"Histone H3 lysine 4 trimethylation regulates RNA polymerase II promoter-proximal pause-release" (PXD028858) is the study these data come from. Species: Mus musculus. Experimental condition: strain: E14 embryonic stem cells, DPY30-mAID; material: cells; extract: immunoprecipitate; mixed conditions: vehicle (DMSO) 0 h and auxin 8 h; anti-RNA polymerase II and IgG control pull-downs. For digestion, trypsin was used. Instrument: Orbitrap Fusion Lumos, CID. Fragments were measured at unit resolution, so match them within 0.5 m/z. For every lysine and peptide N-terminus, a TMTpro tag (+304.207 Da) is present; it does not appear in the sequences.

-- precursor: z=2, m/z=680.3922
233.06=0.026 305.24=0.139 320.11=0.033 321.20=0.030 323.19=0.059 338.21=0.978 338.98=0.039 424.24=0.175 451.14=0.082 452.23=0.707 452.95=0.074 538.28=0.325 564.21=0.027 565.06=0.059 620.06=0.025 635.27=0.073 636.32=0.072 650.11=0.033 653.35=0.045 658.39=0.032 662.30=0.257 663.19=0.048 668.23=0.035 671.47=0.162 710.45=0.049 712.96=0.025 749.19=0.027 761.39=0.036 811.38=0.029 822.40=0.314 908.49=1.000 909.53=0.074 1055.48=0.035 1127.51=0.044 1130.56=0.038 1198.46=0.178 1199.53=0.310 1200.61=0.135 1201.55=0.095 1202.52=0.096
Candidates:
1) FPTGDSK | very high
Modifications: only the fixed ones
Calculated monoisotopic mass: 1358.7691 Da
Mass error: +0.5 ppm
Intensity explained: 49%
Precursor neutral mass: 1358.770 Da
Peak annotations:
233.06=0.026(unknown) 305.24=0.139(unknown) 320.11=0.033(unknown) 321.20=0.030(unknown) 323.19=0.059(unknown) 338.21=0.978(unknown) 338.98=0.039(unknown) 424.24=0.175(a1) 451.14=0.082(y1) 452.23=0.707(b1) 452.95=0.074(unknown) 538.28=0.325(y2) 564.21=0.027(unknown) 565.06=0.059(unknown) 620.06=0.025(unknown) 635.27=0.073(y3-H2O) 636.32=0.072(unknown) 650.11=0.033(unknown) 653.35=0.045(y3) 658.39=0.032(unknown) 662.30=0.257(unknown) 663.19=0.048(unknown) 668.23=0.035(unknown) 671.47=0.162(prec-H2O^2+) 710.45=0.049(y4) 712.96=0.025(unknown) 749.19=0.027(unknown) 761.39=0.036(unknown) 811.38=0.029(y5) 822.40=0.314(b5) 908.49=1.000(y6) 909.53=0.074(unknown) 1055.48=0.035(unknown) 1127.51=0.044(unknown) 1130.56=0.038(unknown) 1198.46=0.178(unknown) 1199.53=0.310(unknown) 1200.61=0.135(unknown) 1201.55=0.095(unknown) 1202.52=0.096(unknown)